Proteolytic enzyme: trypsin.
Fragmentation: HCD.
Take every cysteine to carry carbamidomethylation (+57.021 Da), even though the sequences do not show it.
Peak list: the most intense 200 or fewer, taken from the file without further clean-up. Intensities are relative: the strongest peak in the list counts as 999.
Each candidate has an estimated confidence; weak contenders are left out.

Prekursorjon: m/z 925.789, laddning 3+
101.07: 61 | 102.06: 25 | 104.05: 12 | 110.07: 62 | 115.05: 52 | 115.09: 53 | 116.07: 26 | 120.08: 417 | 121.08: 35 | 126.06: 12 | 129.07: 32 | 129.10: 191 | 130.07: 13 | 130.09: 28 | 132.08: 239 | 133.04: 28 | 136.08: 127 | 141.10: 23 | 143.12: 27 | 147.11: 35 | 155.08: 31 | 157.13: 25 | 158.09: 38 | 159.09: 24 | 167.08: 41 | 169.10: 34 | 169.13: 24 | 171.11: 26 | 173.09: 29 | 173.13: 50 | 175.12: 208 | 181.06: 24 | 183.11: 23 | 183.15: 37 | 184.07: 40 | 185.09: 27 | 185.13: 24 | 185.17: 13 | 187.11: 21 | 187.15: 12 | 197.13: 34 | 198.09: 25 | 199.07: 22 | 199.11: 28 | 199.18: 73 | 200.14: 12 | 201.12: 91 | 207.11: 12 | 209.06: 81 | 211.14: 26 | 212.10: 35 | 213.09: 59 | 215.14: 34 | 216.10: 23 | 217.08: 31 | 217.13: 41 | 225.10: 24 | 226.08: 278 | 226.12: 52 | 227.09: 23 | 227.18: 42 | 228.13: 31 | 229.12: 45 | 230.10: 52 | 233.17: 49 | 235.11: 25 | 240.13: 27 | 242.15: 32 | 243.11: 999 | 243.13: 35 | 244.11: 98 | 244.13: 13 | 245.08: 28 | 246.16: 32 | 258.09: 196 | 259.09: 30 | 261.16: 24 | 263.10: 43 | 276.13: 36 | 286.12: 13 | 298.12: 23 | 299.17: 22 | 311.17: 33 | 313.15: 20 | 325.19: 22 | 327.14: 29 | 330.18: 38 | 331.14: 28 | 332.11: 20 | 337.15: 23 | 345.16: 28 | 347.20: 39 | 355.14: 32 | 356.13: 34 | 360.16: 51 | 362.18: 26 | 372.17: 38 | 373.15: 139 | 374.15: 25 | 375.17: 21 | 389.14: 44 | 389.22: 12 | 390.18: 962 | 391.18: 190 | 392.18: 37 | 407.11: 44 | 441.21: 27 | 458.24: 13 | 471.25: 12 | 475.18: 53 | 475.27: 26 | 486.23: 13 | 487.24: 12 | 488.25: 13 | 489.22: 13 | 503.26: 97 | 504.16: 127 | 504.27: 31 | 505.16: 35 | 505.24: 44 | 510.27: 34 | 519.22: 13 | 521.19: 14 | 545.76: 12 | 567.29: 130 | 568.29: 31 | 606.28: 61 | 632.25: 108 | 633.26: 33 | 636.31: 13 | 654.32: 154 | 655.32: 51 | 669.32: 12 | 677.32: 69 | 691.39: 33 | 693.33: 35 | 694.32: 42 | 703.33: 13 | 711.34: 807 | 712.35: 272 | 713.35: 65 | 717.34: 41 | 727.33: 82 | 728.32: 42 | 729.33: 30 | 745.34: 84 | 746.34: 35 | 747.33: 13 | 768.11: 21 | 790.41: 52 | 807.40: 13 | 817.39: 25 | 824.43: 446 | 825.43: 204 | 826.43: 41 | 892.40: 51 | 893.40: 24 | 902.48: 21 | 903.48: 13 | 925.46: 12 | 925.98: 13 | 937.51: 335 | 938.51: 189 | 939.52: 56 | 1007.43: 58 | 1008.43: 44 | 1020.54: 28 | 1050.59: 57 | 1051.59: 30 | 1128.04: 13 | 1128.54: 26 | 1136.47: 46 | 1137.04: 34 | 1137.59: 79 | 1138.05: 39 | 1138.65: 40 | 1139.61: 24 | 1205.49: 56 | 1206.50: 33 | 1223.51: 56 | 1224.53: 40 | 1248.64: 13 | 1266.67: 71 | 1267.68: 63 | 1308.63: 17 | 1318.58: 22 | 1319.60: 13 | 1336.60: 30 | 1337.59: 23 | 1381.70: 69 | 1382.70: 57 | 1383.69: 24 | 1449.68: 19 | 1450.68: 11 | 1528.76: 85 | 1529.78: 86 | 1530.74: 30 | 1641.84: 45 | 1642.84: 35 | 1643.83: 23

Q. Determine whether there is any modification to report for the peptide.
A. None to report.

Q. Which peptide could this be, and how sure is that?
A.
1. NQFIPCMDKLFDESILIGSGYTAR (prob. 99%)

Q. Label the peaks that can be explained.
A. y1 175.12; y2 246.16; y3 347.20; y4 510.27; y5 567.29; y6 654.32; y7 711.34; y8 824.43; y9 937.51; y10 1050.59; y12 1266.67; y13 1381.70; y14 1528.76; y15 1641.84; y20(2+) 1137.04; b2 243.11; b3 390.18; b4 503.26; y1-NH3 158.09; y3-NH3 330.18; y6-H2O 636.31; y7-H2O 693.33; y7-NH3 694.32; y8-NH3 807.40; y20-H2O(2+) 1128.04; y20-NH3(2+) 1128.54; b2-H2O 225.10; b2-NH3 226.08; b3-H2O 372.17; b3-NH3 373.15; b4-NH3 486.23; a3 362.18; a4 475.27; internal IG-CO 143.12; internal TA-H2O 155.08; internal IG 171.11; internal TA 173.09; internal SI-CO 173.13; internal SI-H2O 183.11; internal IP-CO 183.15; internal ES-H2O 199.07; internal IL-CO 199.18; internal SI 201.12; internal IP 211.14; internal ES 217.08; internal IL 227.18; internal PC-CO 230.10; internal FI-CO 233.17; internal FD-CO 235.11; internal DE 245.08; internal PC 258.09; internal FI 261.16; internal FD 263.10; internal QF 276.13; internal DES 332.11; internal QFI 389.22; internal CMD 407.11; internal MDKL 488.25; internal PCMD 504.16; internal PCMDK 632.25; internal PCMDKL 745.34; imm(Q) 101.07; imm(E) 102.06; imm(M) 104.05; imm(F) 120.08; imm(C(cam)) 133.04; imm(Y) 136.08; imm(F) iso1 121.08; b2-NH3 iso1 227.09; b2 iso1 244.11; internal PC iso1 259.09; b3-NH3 iso1 374.15; b3 iso1 391.18; b3 iso2 392.18; b4 iso1 504.27; internal PCMD iso1 505.16; y5 iso1 568.29; internal PCMDK iso1 633.26; y6 iso1 655.32; y7 iso1 712.35; y7 iso2 713.35; internal PCMDKL iso1 746.34; y8 iso1 825.43; y8 iso2 826.43; y9 iso1 938.51; y9 iso2 939.52; y10 iso1 1051.59; y12 iso1 1267.68; y13 iso1 1382.70; y13 iso2 1383.69; y15 iso1 1642.84; y15 iso2 1643.83